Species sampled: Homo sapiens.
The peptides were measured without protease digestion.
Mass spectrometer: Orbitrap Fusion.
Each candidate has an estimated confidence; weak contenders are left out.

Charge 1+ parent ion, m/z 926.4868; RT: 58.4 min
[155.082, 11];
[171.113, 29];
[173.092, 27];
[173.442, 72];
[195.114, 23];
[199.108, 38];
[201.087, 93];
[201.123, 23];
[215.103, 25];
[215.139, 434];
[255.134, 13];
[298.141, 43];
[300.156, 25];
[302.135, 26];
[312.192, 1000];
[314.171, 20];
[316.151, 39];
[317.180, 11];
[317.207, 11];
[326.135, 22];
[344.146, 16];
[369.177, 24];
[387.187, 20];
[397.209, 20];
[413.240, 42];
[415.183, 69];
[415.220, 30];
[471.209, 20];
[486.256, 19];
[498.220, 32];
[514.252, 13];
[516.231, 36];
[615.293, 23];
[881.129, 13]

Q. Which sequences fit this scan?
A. AEVDVTPPV
ID confidence: 0.99

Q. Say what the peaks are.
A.
171.113	TP-CO internal
173.092	a2
195.114	PP internal
199.108	TP internal
201.087	b2
201.123	VT internal
215.103	VD internal
215.139	y2
298.141	DVT-H2O internal
300.156	b3
312.192	y3
314.171	VDV internal
316.151	DVT internal
326.135	EVD-H2O internal
344.146	EVD internal
387.187	a4
413.240	y4
415.183	b4
415.220	VDVT internal
486.256	a5
514.252	b5
615.293	b6

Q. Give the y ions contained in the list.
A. y2, y3 and y4.

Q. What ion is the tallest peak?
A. At m/z 312.192 the ion is y3, which denotes the last 3 residues (PPV), charge 1+.